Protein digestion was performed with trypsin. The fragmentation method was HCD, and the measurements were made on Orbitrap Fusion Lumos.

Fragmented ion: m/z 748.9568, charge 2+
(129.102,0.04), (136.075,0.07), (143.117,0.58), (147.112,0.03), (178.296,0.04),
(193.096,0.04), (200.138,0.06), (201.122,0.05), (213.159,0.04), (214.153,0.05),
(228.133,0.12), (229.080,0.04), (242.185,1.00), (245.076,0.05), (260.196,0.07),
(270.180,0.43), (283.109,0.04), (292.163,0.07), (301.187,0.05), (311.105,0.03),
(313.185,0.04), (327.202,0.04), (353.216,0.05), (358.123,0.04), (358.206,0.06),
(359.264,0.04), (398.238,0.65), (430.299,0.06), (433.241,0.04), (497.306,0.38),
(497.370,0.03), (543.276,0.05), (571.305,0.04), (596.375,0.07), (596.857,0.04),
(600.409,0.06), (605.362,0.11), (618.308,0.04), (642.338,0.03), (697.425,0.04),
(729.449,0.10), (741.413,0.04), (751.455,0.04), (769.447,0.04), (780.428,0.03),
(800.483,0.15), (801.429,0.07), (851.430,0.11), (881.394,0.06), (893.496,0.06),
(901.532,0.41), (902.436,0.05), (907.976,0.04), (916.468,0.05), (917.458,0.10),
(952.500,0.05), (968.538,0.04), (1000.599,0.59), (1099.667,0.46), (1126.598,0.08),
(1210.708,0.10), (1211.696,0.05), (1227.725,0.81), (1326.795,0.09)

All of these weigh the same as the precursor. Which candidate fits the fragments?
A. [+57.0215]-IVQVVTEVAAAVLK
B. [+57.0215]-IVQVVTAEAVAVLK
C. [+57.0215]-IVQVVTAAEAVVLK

The answer is [+57.0215]-IVQVVTAEAVAVLK, option B. Matched b and y fragment ions: 15 for A, 18 for B and 16 for C.

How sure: 0.90
Identified fragments: 129.102 (y1-H2O), 143.117 (a1), 147.112 (y1), 200.138 (internal-VQ-CO), 201.122 (internal-VT), 213.159 (internal-VL), 228.133 (internal-VQ), 242.185 (a2), 260.196 (y2), 270.180 (b2), 327.202 (internal-VQV), 359.264 (y3), 398.238 (b3), 430.299 (y4), 497.306 (b4), 596.375 (b5), 600.409 (y6), 605.362 (y12-H2O++), 697.425 (b6), 729.449 (y7), 800.483 (y8), 901.532 (y9), 968.538 (b9), 1000.599 (y10), 1099.667 (y11), 1210.708 (y12-NH3), 1227.725 (y12), 1326.795 (y13)